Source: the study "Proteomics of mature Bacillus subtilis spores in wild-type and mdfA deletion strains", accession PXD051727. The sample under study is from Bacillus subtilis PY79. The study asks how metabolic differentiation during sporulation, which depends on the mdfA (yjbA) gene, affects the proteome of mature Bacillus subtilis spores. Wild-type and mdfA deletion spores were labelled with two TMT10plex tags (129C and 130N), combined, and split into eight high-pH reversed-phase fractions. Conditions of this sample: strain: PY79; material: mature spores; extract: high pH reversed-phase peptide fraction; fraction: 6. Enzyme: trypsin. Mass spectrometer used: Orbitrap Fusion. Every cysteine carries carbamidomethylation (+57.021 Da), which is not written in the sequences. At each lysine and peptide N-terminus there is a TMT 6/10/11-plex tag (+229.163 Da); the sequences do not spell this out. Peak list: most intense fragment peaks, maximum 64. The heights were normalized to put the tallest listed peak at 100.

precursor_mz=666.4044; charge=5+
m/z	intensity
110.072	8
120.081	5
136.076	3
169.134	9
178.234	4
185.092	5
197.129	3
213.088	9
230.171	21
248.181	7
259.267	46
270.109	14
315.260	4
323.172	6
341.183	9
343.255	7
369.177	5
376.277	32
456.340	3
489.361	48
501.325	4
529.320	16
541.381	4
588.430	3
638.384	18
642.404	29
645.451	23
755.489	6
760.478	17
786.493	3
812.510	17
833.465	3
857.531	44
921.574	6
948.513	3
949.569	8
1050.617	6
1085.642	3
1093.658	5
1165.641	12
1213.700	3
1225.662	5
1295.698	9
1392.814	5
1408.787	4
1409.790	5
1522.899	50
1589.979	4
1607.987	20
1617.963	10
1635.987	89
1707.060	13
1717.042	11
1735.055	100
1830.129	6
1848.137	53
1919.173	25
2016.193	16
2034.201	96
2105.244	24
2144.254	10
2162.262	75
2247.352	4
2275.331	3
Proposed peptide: ILADLGHTDKIVIADAGLPVPDGVLK
Confidence in the match: secure, 99%
Chemical formula: C144[13C]12H262N33[15N]3O42
Precursor mass error: +2.1 ppm
Backbone bonds with an ion: 23 of 25
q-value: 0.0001
Protein match: D-ribose pyranase (rbsD, P36946)
Measured neutral mass: 3326.986 Da
Order not shown by the fragments: A3-D4, P19-V20
Ions assigned:
mz,ion
376.277,y(1)
489.361,y(2)
588.430,y(3)
645.451,y(4)
760.478,y(5)
857.531,y(6)
343.255,b(1)
456.340,b(2)
642.404,b(4)
755.489,b(5)
812.510,b(6)
949.569,b(7)
1050.617,b(8)
1165.641,b(9)
1522.899,b(10)
1635.987,b(11)
1735.055,b(12)
1848.137,b(13)
1919.173,b(14)
2034.201,b(15)
2105.244,b(16)
2162.262,b(17)
2275.331,b(18)
1617.963,b(11)-H2O
1717.042,b(12)-H2O
1830.129,b(13)-H2O
2016.193,b(15)-H2O
2144.254,b(17)-H2O
315.260,a(1)
921.574,a(7)
1607.987,a(11)
1707.060,a(12)
2247.352,a(18)
169.134,int. PV-CO
185.092,int. PD-CO
197.129,int. PV
213.088,int. PD
270.109,int. PDG
369.177,int. VPDG
110.072,Imm-H
230.171,intact tag